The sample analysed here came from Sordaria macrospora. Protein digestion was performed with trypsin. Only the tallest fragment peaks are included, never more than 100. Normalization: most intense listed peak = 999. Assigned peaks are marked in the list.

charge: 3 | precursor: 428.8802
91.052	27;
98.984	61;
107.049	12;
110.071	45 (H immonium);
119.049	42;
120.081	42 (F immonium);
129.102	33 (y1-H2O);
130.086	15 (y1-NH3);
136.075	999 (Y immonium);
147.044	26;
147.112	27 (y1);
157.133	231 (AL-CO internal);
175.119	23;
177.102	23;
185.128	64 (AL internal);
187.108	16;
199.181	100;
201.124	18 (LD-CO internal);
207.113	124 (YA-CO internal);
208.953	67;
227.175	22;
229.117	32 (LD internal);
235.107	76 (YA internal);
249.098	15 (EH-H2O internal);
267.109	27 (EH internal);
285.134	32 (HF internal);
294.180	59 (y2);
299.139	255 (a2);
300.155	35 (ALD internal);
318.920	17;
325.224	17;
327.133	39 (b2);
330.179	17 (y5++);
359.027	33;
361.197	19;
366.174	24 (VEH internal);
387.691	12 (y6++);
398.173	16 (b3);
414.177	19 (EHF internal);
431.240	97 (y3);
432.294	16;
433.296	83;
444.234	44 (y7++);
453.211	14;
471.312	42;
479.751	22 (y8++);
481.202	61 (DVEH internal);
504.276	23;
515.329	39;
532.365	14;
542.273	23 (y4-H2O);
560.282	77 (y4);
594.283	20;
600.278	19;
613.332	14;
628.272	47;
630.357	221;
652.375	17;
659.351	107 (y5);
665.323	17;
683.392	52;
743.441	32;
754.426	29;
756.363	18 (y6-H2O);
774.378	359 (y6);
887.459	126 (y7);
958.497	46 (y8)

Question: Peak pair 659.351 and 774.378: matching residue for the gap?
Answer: A difference of 115.027 is observed; it matches aspartate (D), residue mass 115.027.

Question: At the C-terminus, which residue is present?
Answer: That is lysine (K).

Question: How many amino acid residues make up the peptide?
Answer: Peptide length = 10 residues.

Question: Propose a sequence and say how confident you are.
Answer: YYALDVEHFK
How sure: 99%

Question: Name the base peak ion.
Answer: Ion Y immonium is the peak at m/z 136.075: the immonium ion of tyrosine.